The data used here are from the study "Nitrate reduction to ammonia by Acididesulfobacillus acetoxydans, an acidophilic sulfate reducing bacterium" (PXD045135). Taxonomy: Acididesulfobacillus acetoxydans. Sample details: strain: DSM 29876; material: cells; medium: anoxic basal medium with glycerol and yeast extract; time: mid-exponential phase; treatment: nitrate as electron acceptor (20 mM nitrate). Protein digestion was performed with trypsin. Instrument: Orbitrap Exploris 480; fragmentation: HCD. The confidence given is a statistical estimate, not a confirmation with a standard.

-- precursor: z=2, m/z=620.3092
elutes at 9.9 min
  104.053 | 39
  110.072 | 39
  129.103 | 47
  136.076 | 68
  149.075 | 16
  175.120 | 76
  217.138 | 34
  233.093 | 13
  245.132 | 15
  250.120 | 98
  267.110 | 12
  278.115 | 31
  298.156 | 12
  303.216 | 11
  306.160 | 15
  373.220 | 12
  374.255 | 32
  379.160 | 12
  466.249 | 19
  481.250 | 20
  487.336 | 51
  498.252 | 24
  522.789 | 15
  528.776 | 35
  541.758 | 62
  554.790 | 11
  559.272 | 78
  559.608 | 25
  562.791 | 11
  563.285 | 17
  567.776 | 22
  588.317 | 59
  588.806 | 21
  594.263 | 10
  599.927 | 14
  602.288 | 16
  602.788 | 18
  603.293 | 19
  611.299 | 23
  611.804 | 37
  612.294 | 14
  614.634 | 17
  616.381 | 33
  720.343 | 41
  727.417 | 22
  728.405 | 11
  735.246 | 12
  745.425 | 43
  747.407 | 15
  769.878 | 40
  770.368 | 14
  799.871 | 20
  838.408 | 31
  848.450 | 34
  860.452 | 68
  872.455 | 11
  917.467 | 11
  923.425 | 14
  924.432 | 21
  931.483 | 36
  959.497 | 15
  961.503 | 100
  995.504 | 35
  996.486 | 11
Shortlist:
* MLM[Oxidation]TKDDLTR (confidence 99%)
Modified residues: oxidation on M3
Chemical formula: C50H90N14O18S2
Monoisotopic mass: 1238.5999 Da
Bond coverage: 5 of 9
From protein: Cytosolic protein (DEACI_0978, A0A8S0W9E1)
Observed mass: 1238.604 Da
Assigned peaks:
  175.120 y1
  104.053 imm(M)
  611.804 p-NH3(2+)
  931.483 y8-CH4SO
  995.504 y8
  217.138 a2
  848.450 y7
  498.252 y8(2+)
  611.299 p-H2O(2+)
  466.249 y8-CH4SO(2+)
  603.293 b5-H2O
  602.288 y5-NH3
  245.132 b2
  522.789 y9-CH4SO(2+)
  747.407 y6
  554.790 y9(2+)